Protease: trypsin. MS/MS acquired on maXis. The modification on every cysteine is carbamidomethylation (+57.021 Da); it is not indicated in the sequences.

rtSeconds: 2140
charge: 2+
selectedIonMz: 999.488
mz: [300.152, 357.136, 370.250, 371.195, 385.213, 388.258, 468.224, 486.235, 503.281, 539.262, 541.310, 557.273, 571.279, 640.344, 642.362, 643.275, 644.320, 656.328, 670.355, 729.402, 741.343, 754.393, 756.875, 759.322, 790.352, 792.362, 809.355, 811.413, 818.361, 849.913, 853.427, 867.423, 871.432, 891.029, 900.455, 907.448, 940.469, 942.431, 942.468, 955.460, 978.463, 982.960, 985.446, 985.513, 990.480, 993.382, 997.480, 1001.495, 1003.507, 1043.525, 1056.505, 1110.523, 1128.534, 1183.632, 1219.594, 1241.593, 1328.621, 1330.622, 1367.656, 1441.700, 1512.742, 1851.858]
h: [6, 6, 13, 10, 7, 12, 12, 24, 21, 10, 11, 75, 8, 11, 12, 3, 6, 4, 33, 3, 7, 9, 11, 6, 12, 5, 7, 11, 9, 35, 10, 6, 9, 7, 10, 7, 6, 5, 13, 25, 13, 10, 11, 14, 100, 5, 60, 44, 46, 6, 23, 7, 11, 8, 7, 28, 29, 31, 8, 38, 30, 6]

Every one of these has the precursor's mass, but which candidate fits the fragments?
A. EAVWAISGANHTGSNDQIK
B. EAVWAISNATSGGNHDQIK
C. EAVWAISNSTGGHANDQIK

(B)
Tally of matched b and y ions: 13 for A, 21 for B and 14 for C.

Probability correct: 99%
Marked peaks:
ion	m/z
y3	388.258
y4	503.281
y5	640.344
y6	754.393
y7	811.413
y9	955.460
y10	1056.505
y12	1241.593
y13	1328.621
y14	1441.700
y15	1512.742
y15 2+	756.875
y16 2+	849.913
b3	300.152
b4	486.235
b5	557.273
b6	670.355
b8	871.432
b9	942.468
b10	1043.525
b18	1851.858
y11-NH3	1110.523
b4-H2O	468.224
b5-H2O	539.262
b8-H2O	853.427
a6	642.362
parent-H2O 2+	990.480